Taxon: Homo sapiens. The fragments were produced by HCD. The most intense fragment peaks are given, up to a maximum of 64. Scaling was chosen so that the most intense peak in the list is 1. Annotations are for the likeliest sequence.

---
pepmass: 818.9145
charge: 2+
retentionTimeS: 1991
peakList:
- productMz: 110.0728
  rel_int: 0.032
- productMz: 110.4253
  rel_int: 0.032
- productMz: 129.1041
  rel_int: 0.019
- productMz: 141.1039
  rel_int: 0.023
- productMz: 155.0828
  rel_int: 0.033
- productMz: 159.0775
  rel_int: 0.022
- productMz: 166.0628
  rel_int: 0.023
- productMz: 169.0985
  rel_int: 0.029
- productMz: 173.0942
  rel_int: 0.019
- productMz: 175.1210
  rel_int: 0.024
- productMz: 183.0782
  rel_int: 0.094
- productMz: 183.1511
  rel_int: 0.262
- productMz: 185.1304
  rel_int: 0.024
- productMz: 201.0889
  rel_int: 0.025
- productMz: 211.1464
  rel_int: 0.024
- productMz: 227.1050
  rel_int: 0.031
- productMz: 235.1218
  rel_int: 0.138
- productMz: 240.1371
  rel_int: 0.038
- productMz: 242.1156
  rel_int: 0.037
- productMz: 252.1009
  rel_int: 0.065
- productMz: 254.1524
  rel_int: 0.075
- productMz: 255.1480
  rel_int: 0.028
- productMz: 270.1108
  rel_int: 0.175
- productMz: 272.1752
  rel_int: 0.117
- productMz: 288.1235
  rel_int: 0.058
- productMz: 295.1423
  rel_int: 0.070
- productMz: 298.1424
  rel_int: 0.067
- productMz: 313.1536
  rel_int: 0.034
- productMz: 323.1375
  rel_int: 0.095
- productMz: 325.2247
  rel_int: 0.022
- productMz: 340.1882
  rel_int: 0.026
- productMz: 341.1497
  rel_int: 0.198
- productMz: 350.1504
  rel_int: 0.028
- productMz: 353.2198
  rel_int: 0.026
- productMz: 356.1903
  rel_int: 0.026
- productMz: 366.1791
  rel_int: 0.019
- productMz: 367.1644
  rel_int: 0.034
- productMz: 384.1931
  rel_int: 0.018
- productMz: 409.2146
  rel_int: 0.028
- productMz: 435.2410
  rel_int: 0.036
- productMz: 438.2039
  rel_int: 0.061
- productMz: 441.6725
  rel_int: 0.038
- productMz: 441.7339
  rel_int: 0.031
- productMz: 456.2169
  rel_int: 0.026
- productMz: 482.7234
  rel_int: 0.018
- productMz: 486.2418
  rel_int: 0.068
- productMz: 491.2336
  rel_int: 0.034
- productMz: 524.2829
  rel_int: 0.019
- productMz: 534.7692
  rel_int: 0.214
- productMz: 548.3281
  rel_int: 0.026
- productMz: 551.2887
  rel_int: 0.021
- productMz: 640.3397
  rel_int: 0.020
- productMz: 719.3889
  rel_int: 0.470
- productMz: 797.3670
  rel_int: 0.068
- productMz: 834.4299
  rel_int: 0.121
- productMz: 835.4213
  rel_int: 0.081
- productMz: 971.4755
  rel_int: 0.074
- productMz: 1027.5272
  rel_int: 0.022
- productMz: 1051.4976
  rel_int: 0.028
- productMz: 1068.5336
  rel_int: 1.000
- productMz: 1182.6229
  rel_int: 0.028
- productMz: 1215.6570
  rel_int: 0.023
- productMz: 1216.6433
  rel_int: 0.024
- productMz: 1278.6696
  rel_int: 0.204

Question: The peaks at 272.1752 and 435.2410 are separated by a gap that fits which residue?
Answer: A difference of 163.0658 is observed; it matches tyrosine (Y), residue mass 163.0633.

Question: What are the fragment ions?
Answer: {"175.1210": "y1+ +R", "272.1752": "y2+ +P", "435.2410": "y3+ +Y", "548.3281": "y4+ +L", "719.3889": "y6+ +GN", "834.4299": "y7+ +D", "971.4755": "y8+ +H", "486.2418": "y8++", "1068.5336": "y9+ +P", "534.7692": "y9++", "1278.6696": "y11+ +PI", "201.0889": "b2+ +EA", "288.1235": "b3+ +S", "456.2169": "b5+ +AP", "255.1480": "y2-NH3+", "1051.4976": "y9-NH3+", "183.0782": "b2-H2O+", "270.1108": "b3-H2O+", "341.1497": "b4-H2O+", "438.2039": "b5-H2O+", "551.2887": "b6-H2O+", "173.0942": "a2+", "141.1039": "int AP-CO", "159.0775": "int AS", "169.0985": "int AP", "183.1511": "int PI-CO", "211.1464": "int PI", "235.1218": "int PH", "350.1504": "int PHD", "110.0728": "immonium H"}

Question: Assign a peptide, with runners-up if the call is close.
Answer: EASAPIPHDGNLYPR
Confidence: very strong
Other contenders: none close

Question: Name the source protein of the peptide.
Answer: Syntenin-1 (SDCBP, O00560), residues 34 to 48.